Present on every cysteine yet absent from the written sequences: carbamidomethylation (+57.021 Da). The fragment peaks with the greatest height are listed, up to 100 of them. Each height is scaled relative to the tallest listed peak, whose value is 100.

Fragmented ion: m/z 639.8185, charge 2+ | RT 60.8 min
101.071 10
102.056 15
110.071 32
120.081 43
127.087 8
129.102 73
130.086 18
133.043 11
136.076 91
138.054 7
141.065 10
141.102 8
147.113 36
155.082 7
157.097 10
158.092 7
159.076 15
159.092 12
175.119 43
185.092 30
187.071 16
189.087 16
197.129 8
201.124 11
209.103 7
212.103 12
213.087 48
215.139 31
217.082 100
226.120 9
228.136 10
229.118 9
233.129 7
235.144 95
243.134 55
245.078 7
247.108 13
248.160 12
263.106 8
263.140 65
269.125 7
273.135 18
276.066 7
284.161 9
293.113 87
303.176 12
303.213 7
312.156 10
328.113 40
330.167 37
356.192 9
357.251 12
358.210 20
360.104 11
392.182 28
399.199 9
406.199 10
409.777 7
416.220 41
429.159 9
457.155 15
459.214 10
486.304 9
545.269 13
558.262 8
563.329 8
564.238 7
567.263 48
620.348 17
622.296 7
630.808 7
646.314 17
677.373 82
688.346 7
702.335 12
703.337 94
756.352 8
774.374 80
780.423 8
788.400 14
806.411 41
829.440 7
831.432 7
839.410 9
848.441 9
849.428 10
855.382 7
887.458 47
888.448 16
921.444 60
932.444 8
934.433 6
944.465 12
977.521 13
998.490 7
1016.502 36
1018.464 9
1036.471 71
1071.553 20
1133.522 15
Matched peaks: 175.119 (y1), 545.269 (y5), 646.314 (y6), 703.337 (y7), 774.374 (y8), 887.458 (y9), 1016.502 (y10), 263.140 (b2), 392.182 (b3), 158.092 (y1-NH3), 399.199 (y4-NH3), 998.490 (y10-H2O), 235.144 (a2), 406.199 (int. YEI), 102.056 (immonium E), 136.076 (immonium Y)
ID: VYEIAGTEPSGR
Certainty: secure, 99%
Chemical formula: C55H87N15O20; Calculated mass: 1277.6252 Da; Bond coverage: 7 of 11; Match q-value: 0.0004; From protein: RING-type E3 ubiquitin transferase (DPMN_161528, A0A9D4EPT3); Protein positions: 438-449; Measured neutral mass: 1277.622 Da

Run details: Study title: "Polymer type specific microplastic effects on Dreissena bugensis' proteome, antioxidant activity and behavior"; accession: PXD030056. Sample species: Dreissena rostriformis bugensis. Sample conditions: material: digestive gland. Cleavage enzyme: trypsin. Which instrument? Q Exactive HF-X.